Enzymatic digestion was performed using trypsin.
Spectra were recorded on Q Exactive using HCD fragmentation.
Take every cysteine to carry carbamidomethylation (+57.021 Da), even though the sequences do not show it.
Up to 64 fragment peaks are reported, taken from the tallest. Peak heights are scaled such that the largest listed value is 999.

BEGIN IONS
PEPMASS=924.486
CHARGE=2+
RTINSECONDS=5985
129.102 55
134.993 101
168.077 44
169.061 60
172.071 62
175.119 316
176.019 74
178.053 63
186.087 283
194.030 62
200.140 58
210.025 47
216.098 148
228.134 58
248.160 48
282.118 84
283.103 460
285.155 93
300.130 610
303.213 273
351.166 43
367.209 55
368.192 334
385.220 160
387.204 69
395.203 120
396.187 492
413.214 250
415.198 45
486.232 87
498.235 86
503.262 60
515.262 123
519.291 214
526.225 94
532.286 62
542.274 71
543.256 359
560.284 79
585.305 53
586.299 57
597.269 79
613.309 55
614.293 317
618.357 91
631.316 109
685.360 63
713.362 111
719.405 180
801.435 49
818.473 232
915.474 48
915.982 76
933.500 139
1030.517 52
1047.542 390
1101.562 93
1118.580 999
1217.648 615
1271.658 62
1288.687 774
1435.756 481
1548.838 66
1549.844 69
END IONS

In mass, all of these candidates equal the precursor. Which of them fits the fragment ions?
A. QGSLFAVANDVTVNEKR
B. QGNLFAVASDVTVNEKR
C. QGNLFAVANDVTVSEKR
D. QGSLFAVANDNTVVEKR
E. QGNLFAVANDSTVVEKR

C, sequence QGNLFAVANDVTVSEKR. Matches among the b and y ions: 3 for A, 14 for B, 19 for C, 3 for D and 17 for E.

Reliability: secure, 99%
Labelled peaks: {"175.119": "y1", "303.213": "y2", "519.291": "y4", "618.357": "y5", "719.405": "y6", "818.473": "y7", "933.500": "y8", "1047.542": "y9", "1118.580": "y10", "1217.648": "y11", "1288.687": "y12", "1435.756": "y13", "1548.838": "y14", "186.087": "b2", "300.130": "b3", "413.214": "b4", "560.284": "b5", "631.316": "b6", "915.474": "b9", "1030.517": "y9-NH3", "1101.562": "y10-NH3", "1271.658": "y12-NH3", "168.077": "b2-H2O", "169.061": "b2-NH3", "282.118": "b3-H2O", "283.103": "b3-NH3", "395.203": "b4-H2O", "396.187": "b4-NH3", "542.274": "b5-H2O", "543.256": "b5-NH3", "613.309": "b6-H2O", "614.293": "b6-NH3", "713.362": "b7-NH3", "385.220": "a4", "532.286": "a5", "172.071": "int GN", "200.140": "int NL-CO", "228.134": "int NL", "285.155": "int GNL", "1549.844": "y14 M+1"}